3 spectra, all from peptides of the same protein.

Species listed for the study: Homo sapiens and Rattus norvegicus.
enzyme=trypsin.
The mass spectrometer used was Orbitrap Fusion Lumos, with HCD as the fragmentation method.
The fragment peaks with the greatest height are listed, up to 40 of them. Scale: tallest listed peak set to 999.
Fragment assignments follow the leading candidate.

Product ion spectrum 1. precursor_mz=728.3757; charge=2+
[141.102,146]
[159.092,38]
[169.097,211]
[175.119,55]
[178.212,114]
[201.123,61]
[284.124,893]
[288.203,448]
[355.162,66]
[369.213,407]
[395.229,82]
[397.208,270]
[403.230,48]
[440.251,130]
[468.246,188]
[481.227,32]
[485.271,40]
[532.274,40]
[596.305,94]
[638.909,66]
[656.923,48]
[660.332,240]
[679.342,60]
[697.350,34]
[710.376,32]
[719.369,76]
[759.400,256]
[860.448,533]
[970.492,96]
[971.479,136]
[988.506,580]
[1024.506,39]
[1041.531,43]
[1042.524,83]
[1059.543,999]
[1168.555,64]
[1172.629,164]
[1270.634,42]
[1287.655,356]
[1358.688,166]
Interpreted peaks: 175.119 (y1) | 288.203 (y2) | 403.230 (y3) | 532.274 (y4) | 660.332 (y5) | 759.400 (y6) | 860.448 (y7) | 988.506 (y8) | 1059.543 (y9) | 1172.629 (y10) | 1287.655 (y11) | 1358.688 (y12) | 169.097 (b2) | 284.124 (b3) | 397.208 (b4) | 468.246 (b5) | 596.305 (b6) | 697.350 (b7) | 1168.555 (b11) | 970.492 (y8-H2O) | 971.479 (y8-NH3) | 1041.531 (y9-H2O) | 1042.524 (y9-NH3) | 1270.634 (y11-NH3) | 679.342 (b7-H2O) | 141.102 (a2) | 369.213 (a4) | 440.251 (a5) | 719.369 (p-H2O²⁺) | 201.123 (TV internal)
Match: PADIAQTVQEDLR
Certainty: 99%

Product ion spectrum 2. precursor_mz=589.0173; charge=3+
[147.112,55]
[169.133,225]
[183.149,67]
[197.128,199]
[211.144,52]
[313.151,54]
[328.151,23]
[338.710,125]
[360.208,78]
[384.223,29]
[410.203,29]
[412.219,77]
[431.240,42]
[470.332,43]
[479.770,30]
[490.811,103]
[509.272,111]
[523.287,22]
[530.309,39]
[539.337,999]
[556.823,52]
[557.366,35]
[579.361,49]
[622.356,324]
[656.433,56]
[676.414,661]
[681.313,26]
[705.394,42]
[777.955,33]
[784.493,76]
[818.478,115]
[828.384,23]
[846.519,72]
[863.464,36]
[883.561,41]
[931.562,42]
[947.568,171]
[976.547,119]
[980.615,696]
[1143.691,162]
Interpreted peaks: 147.112 (y1) | 579.361 (y5) | 676.414 (y6) | 338.710 (y6²⁺) | 846.519 (y8) | 947.568 (y9) | 1143.691 (y11) | 777.955 (y16²⁺) | 211.144 (b2) | 523.287 (b6) | 622.356 (b7) | 818.478 (b9) | 976.547 (b11) | 183.149 (a2) | 313.151 (PSGA internal) | 410.203 (PPSGA internal) | 412.219 (PSGAV internal) | 431.240 (PPHV internal) | 509.272 (PPSGAV internal) | 530.309 (PPHVV internal)
Match: LPPSGAVPVTGIPPHVVK
Certainty: 99%

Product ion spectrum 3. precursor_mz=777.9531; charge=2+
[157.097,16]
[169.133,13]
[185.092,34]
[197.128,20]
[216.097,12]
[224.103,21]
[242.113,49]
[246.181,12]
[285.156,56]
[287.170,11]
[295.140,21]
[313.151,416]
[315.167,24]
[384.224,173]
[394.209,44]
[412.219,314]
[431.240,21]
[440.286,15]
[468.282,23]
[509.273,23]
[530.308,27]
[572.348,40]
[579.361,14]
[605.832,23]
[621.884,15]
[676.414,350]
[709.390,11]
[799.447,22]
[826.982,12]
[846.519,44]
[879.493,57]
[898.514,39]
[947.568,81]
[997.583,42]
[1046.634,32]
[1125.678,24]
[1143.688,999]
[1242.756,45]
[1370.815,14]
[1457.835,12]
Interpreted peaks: 246.181 (y2) | 579.361 (y5) | 676.414 (y6) | 846.519 (y8) | 947.568 (y9) | 1046.634 (y10) | 1143.688 (y11) | 572.348 (y11²⁺) | 1242.756 (y12) | 621.884 (y12²⁺) | 1370.815 (y14) | 1457.835 (y15) | 185.092 (b2) | 242.113 (b3) | 313.151 (b4) | 412.219 (b5) | 509.273 (b6) | 709.390 (b8) | 879.493 (b10) | 605.832 (b13²⁺) | 1125.678 (y11-H2O) | 224.103 (b3-H2O) | 295.140 (b4-H2O) | 394.209 (b5-H2O) | 157.097 (a2) | 285.156 (a4) | 384.224 (a5) | 169.133 (VP-CO internal) | 197.128 (VP internal) | 216.097 (SGA internal) | 315.167 (SGAV internal) | 431.240 (PPHV internal) | 468.282 (PVTGI internal) | 530.308 (PPHVV internal)
Match: PSGAVPVTGIPPHVVK
Certainty: 99%

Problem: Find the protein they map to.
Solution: Ras GTPase-activating protein-binding protein 1 (G3BP1, Q13283, Homo sapiens).

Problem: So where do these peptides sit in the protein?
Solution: PADIAQTVQEDLR (235-247), LPPSGAVPVTGIPPHVVK (259-276), PSGAVPVTGIPPHVVK (261-276).

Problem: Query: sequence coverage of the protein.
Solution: Sequence coverage: 31/466 residues, 7%.